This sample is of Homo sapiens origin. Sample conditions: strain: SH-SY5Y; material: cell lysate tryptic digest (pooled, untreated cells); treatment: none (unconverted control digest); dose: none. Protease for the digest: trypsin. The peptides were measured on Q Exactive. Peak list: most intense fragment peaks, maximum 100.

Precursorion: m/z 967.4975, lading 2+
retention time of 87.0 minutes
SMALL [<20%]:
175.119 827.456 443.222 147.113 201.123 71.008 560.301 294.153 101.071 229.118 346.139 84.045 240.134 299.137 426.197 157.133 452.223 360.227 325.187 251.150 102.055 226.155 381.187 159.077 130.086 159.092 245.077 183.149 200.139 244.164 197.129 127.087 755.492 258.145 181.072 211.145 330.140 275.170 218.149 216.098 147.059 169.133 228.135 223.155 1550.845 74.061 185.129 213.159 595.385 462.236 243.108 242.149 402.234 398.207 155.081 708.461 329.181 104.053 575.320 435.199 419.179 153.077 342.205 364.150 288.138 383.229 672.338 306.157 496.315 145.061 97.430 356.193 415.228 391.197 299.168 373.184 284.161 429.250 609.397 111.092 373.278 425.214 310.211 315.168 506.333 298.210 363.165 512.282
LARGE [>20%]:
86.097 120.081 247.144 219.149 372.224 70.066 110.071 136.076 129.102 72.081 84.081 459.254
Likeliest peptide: FVLSGANIMC(+71.04)PGLTSPGAK - 99%
PTMs: propionamide on C10
Chemical formula: C85H140N22O25S2
Theoretical neutral mass: 1932.9801 Da
Share of listed intensity explained: 60%
Bonds covered: 10 of 18
Precursor neutral mass: 1932.980 Da
Peak assignments:
- imm. L/I, 86.097
- imm. F, 120.081
- b2, 247.144
- a2, 219.149
- y4, 372.224
- imm. P, 70.066
- y1-H2O, 129.102
- imm. V, 72.081
- imm. K-NH3, 84.081
- y5, 459.254
- y9, 827.456
- y1, 147.113
- y2-NH3, 201.123
- y6, 560.301
- b3, 360.227
- y1-NH3, 130.086
- y2-H2O, 200.139
- int(PG-CO), 127.087
- y3-NH3, 258.145
- int(SGAN), 330.140
- y3, 275.170
- y2, 218.149
- int(SGA), 216.098
- int(NI), 228.135
- imm. T, 74.061
- int(VL), 213.159
- int(GAN), 243.108
- int(PG), 155.081
- int(LSGA), 329.181
- imm. M, 104.053
- b6, 575.320
- int(IMC(+71.04)), 419.179
- b7-NH3, 672.338
- int(SG), 145.061
- int(GANI), 356.193
- int(ANI), 299.168
- b4-H2O, 429.250